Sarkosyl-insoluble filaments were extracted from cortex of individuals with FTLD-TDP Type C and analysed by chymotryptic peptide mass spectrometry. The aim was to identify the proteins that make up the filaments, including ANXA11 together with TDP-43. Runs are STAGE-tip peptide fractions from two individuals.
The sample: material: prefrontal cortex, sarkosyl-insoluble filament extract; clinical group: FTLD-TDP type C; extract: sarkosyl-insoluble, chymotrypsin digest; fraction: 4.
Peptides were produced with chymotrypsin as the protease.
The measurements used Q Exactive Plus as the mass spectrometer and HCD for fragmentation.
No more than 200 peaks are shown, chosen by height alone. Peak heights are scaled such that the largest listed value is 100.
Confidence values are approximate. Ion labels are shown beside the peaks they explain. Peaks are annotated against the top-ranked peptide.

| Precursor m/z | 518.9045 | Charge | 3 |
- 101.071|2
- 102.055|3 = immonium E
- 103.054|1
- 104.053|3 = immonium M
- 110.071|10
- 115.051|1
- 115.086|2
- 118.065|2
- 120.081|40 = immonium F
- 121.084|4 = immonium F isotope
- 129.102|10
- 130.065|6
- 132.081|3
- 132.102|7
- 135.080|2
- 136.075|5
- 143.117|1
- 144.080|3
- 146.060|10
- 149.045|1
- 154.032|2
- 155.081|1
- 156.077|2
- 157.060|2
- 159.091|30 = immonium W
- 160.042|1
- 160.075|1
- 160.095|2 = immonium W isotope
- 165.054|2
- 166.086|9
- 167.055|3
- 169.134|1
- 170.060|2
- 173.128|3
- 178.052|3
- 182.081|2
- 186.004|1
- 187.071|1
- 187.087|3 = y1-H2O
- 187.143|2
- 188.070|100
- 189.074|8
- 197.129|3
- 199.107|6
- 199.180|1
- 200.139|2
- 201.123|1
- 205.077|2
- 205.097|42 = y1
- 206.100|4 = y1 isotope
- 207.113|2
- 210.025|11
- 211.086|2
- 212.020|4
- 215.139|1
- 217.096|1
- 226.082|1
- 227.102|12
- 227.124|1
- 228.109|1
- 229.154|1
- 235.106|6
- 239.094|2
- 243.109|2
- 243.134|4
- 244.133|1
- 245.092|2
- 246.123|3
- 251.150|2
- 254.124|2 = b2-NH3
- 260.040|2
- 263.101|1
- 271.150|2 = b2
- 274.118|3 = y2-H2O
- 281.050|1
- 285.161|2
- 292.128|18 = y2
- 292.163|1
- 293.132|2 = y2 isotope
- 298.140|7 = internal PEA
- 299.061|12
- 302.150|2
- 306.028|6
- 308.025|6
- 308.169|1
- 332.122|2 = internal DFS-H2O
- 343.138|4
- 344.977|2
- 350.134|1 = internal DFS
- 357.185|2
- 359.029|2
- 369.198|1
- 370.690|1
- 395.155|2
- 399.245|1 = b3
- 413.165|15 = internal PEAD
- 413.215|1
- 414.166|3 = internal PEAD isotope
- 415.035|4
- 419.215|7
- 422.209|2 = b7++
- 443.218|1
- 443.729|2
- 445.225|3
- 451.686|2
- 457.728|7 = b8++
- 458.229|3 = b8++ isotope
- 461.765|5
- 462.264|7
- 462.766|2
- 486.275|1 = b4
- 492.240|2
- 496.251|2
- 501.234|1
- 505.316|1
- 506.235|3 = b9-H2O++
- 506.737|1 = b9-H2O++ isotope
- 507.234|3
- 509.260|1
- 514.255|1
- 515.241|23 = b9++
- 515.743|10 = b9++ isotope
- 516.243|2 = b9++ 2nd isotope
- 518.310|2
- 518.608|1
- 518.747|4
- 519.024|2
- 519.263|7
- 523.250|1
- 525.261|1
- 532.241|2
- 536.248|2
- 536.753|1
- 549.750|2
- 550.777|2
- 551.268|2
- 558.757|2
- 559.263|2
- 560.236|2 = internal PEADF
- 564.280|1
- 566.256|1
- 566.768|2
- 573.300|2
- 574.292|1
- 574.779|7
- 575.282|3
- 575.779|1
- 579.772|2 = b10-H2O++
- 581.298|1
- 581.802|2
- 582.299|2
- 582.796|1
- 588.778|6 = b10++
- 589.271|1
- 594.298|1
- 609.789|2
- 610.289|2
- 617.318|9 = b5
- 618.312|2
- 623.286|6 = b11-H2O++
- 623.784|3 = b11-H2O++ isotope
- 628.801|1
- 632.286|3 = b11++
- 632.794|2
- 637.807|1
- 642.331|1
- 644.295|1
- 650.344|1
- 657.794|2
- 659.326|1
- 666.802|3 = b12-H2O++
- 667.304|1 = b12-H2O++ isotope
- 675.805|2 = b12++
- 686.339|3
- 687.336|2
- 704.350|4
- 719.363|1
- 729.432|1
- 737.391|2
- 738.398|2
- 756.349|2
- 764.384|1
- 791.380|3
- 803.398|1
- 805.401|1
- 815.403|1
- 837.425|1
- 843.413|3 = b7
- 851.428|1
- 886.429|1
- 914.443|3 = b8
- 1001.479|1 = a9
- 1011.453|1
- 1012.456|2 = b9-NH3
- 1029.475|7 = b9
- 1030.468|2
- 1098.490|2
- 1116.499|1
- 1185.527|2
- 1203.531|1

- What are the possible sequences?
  {"NRKSMPEADFSSW": "almost certain, 99%"}

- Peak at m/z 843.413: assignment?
  Assignment for m/z 843.413: b7, i.e. the first 7 residues (NRKSMPE), charge 1+.

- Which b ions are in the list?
  b2, b3, b4, b5, b7, b8, b9, b10, b11 and b12.

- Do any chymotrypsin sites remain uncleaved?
  1 found, after F10.

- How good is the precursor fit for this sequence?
  The deviation from the calculated m/z of 518.9050 is -1.0 ppm.